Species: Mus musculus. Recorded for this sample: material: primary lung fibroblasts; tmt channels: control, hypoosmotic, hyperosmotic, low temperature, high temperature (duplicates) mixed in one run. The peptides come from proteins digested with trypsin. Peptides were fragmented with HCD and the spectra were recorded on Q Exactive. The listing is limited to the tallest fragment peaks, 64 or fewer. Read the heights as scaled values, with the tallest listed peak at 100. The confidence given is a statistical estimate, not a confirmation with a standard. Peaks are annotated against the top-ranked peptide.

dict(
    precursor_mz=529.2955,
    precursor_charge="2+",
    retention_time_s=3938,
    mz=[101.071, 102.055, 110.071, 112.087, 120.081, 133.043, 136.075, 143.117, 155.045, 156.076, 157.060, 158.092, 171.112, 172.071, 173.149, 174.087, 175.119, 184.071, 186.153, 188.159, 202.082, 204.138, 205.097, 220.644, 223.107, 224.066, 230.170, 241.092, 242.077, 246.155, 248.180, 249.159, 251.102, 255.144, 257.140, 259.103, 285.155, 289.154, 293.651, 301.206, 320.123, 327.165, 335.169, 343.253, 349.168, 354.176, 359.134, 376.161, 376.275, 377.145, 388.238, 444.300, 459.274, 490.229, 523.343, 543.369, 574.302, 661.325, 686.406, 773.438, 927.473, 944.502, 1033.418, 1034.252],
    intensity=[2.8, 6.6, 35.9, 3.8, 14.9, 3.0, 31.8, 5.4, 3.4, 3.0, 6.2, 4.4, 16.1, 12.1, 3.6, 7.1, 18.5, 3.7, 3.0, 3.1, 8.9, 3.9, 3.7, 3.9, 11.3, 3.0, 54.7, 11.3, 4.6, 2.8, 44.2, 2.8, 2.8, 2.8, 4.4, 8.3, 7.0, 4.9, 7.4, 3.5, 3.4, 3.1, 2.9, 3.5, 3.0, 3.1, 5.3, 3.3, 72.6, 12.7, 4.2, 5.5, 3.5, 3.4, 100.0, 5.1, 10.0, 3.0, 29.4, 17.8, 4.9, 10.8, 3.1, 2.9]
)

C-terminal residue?
K, that is, lysine.

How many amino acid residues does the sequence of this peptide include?
7 amino acid residues.

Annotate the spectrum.
120.08 [Imm-F]; 136.08 [Imm-Y]; 143.12 [a2]; 171.11 [b2]; 172.07 [internal GN]; 174.09 [internal NS-CO]; 184.07 [internal NS-H2O]; 202.08 [internal NS]; 223.11 [internal SY-CO]; 230.17 [whole tag]; 241.09 [internal GNS-H2O]; 251.10 [internal SY]; 259.10 [internal GNS]; 285.16 [b3]; 354.18 [b4-H2O]; 376.28 [y1]; 523.34 [y2]; 686.41 [y3]; 773.44 [y4]; 927.47 [y6-NH3]; 944.50 [y6]

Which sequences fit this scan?
IGNSYFK[TMT6plex]
Posterior probability: 99%
Alternatives: none close

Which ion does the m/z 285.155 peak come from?
The signal at m/z 285.155 corresponds to b3, namely the first 3 residues (IGN), charge 1+.

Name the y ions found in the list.
y1, y2, y3, y4 and y6.

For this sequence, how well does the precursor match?
The theoretical m/z is 529.2976, which gives an error of -4.0 ppm.

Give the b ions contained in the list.
b2 and b3.